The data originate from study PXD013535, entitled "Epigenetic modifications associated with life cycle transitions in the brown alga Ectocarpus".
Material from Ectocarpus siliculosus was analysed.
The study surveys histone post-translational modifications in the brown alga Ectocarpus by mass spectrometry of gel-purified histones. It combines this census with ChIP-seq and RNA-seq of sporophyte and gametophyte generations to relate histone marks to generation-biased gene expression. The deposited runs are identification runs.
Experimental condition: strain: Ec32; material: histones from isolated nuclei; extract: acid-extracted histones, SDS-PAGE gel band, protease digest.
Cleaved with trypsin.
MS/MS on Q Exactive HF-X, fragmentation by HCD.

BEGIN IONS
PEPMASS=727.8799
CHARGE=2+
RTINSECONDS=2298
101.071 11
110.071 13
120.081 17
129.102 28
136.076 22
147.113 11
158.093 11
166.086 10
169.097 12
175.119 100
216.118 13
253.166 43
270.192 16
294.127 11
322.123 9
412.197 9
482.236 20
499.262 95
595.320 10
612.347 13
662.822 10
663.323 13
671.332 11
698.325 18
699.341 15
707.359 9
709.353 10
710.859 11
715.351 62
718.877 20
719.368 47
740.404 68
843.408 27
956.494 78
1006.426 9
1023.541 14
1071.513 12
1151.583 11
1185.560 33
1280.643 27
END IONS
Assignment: IRNDIQPWQER, 0.99
Elemental formula: C63H99N21O19 | Theoretical neutral mass: 1453.7426 Da | Precursor error: +1.8 ppm | Intensity explained: 79% | Backbone bonds with an ion: 9 of 10 | Species: Ectocarpus siliculosus
Peaks accounted for:
101.07 immonium Q
158.09 y1-NH3
175.12 y1
253.17 b2-NH3
270.19 b2
412.20 internal-QPW
482.24 b4-NH3
499.26 b4
595.32 b5-NH3
612.35 b5
662.82 y10-NH3++
663.32 y10-NH3++ isotope
671.33 y10++
698.33 y5-NH3
715.35 y5
718.88 prec-H2O++
719.37 prec-NH3++
740.40 b6
843.41 y6
956.49 y7
1023.54 b8
1071.51 y8
1151.58 b9
1185.56 y9
1280.64 b10